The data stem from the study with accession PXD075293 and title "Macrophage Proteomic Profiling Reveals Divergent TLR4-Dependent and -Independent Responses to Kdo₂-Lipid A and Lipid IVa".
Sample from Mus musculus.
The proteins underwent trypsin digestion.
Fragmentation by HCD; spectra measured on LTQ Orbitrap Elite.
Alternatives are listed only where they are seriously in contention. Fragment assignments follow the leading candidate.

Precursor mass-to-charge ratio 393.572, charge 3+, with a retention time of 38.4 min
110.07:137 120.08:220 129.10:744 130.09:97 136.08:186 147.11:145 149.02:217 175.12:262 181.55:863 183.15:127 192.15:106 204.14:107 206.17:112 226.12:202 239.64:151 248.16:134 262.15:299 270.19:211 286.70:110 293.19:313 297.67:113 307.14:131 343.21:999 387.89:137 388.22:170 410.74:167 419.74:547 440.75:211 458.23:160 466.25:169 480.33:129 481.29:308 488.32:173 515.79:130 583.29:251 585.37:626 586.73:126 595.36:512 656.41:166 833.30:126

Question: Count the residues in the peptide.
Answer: A total of 11 residues.

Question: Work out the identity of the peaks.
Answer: y5 = 585.37 | y5(2+) = 293.19 | b5(2+) = 262.15 | y1 = 175.12 | y2-H2O = 270.19 | y8(2+) = 440.75 | y4 = 488.32 | prec-NH3(3+) iso1 = 388.22 | y6 = 656.41 | prec-NH3(3+) = 387.89 | H immonium = 110.07 | b6(2+) = 297.67

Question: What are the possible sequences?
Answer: KVASHAPSLLR
Confidence: confident

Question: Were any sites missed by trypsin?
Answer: 1 in total, after K1.

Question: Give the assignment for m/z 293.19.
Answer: m/z: 293.19 | Ion: y5(2+) | Description: the last 5 residues (PSLLR), charge 2+

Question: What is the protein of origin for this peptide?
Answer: BH3-interacting domain death agonist (Bid, P70444), residues 158 to 168.

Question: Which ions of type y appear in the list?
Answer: y1, y4, y5, y6 and y8.